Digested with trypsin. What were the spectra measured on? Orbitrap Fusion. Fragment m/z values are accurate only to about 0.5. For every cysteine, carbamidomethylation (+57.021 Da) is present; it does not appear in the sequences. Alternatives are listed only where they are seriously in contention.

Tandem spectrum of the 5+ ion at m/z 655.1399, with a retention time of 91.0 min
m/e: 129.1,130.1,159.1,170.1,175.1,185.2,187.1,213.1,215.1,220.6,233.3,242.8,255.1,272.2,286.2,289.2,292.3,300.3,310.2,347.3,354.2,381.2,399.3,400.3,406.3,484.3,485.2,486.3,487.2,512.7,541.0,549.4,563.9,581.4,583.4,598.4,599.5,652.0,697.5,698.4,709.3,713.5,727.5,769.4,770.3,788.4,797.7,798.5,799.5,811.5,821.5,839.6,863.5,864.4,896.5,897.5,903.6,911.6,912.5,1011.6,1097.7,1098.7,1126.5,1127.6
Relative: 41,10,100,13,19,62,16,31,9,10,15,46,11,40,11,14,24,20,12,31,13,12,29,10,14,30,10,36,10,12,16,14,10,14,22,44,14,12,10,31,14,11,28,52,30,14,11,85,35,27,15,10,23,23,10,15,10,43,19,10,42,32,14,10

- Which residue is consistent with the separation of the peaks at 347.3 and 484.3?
  The residue mass of histidine (H) is 137.1, which matches the gap of 137.0.

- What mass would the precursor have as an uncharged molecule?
  From (m/z − 1.00728) × 5 we get 3270.663 Da.

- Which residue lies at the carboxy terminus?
  R, that is, arginine.

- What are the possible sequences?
  RVTEPADLEDVLKEAFAHDGPAVIDVHTAR (confidence 0.99)

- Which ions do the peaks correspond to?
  {"129.1": "a1 or b2²⁺", "175.1": "y1", "242.8": "y4²⁺", "292.3": "b5²⁺ or y5²⁺", "347.3": "y3", "406.3": "y7²⁺", "484.3": "y4", "485.2": "y4 isotope", "486.3": "b4", "487.2": "b4 isotope", "563.9": "b10²⁺", "583.4": "y5 or b5", "698.4": "y6", "769.4": "b7", "770.3": "b7 isotope", "797.7": "y22³⁺", "798.5": "b14²⁺", "811.5": "y7", "897.5": "y25³⁺ or b25³⁺", "903.6": "y17²⁺", "1011.6": "b9 or b18²⁺", "1097.7": "b20²⁺", "1126.5": "b10", "1127.6": "b10 isotope"}

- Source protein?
  Pyruvate dehydrogenase [ubiquinone] (poxB, A0QUP4), residues 500 to 529.

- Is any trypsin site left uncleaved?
  Total missed: 2 (after R1 and K13).

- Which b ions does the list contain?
  b4, b7, b10, b14 and b20.